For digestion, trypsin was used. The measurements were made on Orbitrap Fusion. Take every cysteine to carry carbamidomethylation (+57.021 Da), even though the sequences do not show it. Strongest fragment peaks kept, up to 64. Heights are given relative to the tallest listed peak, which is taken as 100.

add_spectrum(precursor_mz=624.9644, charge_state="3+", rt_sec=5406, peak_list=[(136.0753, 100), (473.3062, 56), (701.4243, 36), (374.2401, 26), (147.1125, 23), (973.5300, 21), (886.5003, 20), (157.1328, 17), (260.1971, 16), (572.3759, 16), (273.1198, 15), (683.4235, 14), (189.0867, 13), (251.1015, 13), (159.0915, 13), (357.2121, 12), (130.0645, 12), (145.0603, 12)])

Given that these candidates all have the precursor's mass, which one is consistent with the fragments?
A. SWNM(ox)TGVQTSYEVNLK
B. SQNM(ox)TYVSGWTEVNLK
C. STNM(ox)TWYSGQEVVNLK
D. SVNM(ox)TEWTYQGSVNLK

STNM(ox)TWYSGQEVVNLK, choice C.

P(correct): 0.99
What each peak is: Y immonium (136.0753), internal-SG (145.0603), y1 (147.1125), W immonium (159.0915), b2 (189.0867), internal-YS (251.1015), y2 (260.1971), internal-SGQ (273.1198), y3-NH3 (357.2121), y3 (374.2401), y4 (473.3062), y5 (572.3759), y6 (701.4243), y8 (886.5003), y9 (973.5300)